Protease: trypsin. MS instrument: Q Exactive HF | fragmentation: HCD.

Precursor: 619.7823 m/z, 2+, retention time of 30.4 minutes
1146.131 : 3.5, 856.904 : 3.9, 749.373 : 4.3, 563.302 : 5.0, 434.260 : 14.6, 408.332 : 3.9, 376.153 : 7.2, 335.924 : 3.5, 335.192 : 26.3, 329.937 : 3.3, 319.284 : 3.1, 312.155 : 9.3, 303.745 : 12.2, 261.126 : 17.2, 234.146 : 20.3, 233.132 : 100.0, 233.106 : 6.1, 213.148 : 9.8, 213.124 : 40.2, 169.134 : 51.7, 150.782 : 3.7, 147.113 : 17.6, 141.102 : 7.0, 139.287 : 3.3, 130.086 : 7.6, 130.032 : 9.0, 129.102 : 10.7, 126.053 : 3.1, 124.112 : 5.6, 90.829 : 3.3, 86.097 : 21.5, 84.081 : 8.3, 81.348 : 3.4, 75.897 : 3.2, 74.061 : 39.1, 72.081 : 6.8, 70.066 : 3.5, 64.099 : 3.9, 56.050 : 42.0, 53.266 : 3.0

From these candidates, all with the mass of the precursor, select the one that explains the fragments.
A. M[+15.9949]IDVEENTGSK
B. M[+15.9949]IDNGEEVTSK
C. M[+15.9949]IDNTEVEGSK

B

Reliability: confident
Annotated peaks: 72.081 -> imm. V | 74.061 -> imm. T | 84.081 -> imm. K-NH3 | 86.097 -> imm. L/I | 129.102 -> y1-H2O | 130.086 -> y1-NH3 | 147.113 -> y1 | 233.132 -> a2 | 234.146 -> y2 | 261.126 -> b2 | 312.155 -> b3-CH4SO | 335.192 -> y3 | 376.153 -> b3 | 434.260 -> y4 | 563.302 -> y5 | 749.373 -> y7